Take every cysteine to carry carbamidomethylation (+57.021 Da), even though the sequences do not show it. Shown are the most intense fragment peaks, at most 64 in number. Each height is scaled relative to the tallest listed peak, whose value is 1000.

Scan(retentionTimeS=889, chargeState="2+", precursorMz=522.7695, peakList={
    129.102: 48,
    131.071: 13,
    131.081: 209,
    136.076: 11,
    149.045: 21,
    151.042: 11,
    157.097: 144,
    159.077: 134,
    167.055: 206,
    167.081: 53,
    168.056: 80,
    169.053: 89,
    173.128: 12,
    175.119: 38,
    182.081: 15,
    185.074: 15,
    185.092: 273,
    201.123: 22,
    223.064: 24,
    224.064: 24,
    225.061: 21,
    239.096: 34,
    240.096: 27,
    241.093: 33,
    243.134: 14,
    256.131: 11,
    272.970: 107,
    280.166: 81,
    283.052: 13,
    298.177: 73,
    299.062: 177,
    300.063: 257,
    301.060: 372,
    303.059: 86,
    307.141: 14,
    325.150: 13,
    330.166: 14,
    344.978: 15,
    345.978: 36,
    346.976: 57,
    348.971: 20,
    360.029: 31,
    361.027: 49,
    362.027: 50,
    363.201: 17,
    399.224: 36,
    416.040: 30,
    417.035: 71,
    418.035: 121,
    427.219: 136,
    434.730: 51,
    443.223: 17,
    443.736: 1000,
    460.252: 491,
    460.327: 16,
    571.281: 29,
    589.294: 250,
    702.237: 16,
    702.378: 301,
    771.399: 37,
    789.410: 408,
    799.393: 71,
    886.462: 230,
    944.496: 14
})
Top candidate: SAPSLEPTSR, 0.99
Modifications: none; Calculated monoisotopic mass: 1043.5247 Da; Precursor mass error: -0.3 ppm; Share of listed intensity explained: 64%; Bond coverage: 7 of 9; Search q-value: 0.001
Fragment ions:
* 443.74 = y8++
* 460.25 = y4
* 789.41 = y7
* 702.38 = y6
* 185.09 = int(PS)
* 589.29 = y5
* 886.46 = y8
* 131.08 = a2
* 157.10 = int(PS-CO)
* 427.22 = int(PSLE)
* 159.08 = b2
* 280.17 = int(PSL-H2O)
* 298.18 = int(PSL)
* 167.08 = int(PS-H2O)
* 434.73 = y8-H2O++
* 175.12 = y1
* 771.40 = y7-H2O
* 571.28 = y5-H2O
* 201.12 = int(SL)
* 443.22 = y4-NH3
* 363.20 = y3
* 330.17 = int(SLE)
* 243.13 = int(LE)
* 325.15 = b4-H2O
* 173.13 = int(SL-CO)
* 256.13 = b3

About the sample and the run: Sample from Xenopus laevis. Conditions of this sample: material: egg extract replicating chromatin; fraction: band 04. Peptides were produced with trypsin as the protease. Spectrometer: Orbitrap Fusion Lumos.